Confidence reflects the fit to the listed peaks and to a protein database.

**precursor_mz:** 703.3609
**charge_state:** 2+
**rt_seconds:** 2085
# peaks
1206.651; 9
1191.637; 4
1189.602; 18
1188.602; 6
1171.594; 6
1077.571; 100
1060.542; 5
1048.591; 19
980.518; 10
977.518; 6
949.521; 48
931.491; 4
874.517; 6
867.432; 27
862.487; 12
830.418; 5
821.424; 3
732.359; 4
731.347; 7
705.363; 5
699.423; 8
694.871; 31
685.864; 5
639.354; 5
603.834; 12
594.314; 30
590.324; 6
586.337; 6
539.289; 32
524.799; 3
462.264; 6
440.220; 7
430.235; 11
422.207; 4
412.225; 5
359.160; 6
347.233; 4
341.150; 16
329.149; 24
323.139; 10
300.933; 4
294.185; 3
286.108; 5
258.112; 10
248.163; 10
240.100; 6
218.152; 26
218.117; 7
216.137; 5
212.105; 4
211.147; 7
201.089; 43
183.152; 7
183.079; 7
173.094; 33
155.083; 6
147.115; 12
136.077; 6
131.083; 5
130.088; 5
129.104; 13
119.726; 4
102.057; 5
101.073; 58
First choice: AEQPLYNQDVTK (confidence 99%)
Mods: none
Formula: C61H96N16O22
Calculated monoisotopic mass: 1404.6885 Da
Error: +13.3 ppm
Explained intensity: 56%
Bond coverage: 9 of 11
Observed mass: 1404.707 Da
Order not fixed by the main ion series: A1-E2, Y6-N7
Fragment ions: 101.073 is Imm-Q; 102.057 is Imm-E; 129.104 is y1-H2O+; 130.088 is y1-NH3+; 136.077 is Imm-Y; 147.115 is y1+; 173.094 is a2+; 183.079 is b2-H2O+; 183.152 is internal-PL-CO; 201.089 is b2+; 211.147 is internal-PL; 248.163 is y2+; 329.149 is b3+; 347.233 is y3+; 462.264 is y4+; 539.289 is b5+; 590.324 is y5+; 594.314 is y10-H2O++; 731.347 is internal-PLYNQD; 867.432 is y7+; 980.518 is y8+; 1060.542 is y9-NH3+; 1077.571 is y9+; 1188.602 is y10-NH3+
Probably mixed in: EAGTVSYLRPDAK (2+, m/z 703.88): 218.152 is y2+; 258.112 is b3+; 359.160 is b4+; 430.235 is y4+; 586.337 is y5+; 699.423 is y6+; 862.487 is y7+; 949.521 is y8+; 977.518 is b9+; 1048.591 is y9+; 1189.602 is b11+

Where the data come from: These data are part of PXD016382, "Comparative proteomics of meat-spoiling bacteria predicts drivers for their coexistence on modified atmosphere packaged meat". Peptides were produced with trypsin as the protease. These are HCD spectra acquired on Q Exactive HF-X.